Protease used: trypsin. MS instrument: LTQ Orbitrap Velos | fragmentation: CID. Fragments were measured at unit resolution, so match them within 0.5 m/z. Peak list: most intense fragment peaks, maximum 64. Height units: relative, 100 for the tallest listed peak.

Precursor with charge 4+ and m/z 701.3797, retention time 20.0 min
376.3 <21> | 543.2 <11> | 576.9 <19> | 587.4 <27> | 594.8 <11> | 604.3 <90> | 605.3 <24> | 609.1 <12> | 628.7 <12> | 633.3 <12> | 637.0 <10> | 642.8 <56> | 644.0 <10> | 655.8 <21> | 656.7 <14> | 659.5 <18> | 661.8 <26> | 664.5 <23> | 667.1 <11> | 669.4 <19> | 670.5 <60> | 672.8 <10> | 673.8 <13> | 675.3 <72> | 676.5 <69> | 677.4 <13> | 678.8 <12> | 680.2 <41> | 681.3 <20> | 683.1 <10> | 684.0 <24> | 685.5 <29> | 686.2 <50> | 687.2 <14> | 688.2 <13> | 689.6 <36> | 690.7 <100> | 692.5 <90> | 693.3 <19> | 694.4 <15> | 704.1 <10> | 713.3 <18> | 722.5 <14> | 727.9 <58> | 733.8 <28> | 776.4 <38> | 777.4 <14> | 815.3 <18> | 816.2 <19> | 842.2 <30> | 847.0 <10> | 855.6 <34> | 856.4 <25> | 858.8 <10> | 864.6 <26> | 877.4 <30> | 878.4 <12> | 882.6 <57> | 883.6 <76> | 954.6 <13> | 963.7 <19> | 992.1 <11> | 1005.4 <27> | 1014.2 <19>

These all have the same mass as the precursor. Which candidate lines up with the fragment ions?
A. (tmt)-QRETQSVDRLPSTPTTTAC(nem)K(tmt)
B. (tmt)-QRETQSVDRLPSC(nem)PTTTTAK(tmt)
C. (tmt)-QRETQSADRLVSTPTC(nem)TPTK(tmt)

Answer: A
b and y ions with a match: 19 for A, 8 for B and 7 for C.

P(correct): 99%
Annotated peaks:
mz,ion
376.3,y1
604.3,y2
675.3,y3
776.4,y4
877.4,y5
963.7,b15++
642.8,b15+++
1014.2,b16++
587.4,b8++ or y2-NH3
605.3,y2 13C
777.4,y4 13C
878.4,y5 13C